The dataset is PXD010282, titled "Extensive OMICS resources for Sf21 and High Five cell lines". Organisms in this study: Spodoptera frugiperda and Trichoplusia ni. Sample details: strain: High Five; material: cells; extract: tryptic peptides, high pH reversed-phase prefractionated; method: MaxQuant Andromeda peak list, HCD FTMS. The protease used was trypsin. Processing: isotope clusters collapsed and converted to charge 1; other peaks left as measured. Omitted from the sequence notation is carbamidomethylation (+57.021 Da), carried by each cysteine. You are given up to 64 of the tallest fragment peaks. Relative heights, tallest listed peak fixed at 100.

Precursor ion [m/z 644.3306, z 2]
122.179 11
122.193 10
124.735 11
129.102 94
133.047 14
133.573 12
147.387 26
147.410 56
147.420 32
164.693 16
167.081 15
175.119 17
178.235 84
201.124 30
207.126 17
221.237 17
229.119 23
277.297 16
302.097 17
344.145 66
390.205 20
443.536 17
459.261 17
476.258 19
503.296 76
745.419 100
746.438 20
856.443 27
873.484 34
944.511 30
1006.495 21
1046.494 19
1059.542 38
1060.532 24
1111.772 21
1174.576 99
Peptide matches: {"IDDAQEILQSR": "99%"}
Elemental formula: C53H90N16O21
Monoisotopic mass: 1286.6466 Da
Precursor error: +0.0 ppm
Explained intensity: 50%
Bond coverage: 8 of 10
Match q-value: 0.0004
From protein: Protein transport protein SEC23 (LOC113504818, A0A7E5WS01)
Location: 689-699
Observed mass: 1286.647 Da
Residues the ladder does not order: E6-I7, Q9-S10
Interpreted peaks:
175.119,y1+
201.124,a2+
229.119,b2+
302.097,int. DDA
344.145,b3+
390.205,y3+
503.296,y4+
745.419,y6+
856.443,y7-NH3+
873.484,y7+
944.511,y8+
1059.542,y9+
1174.576,y10+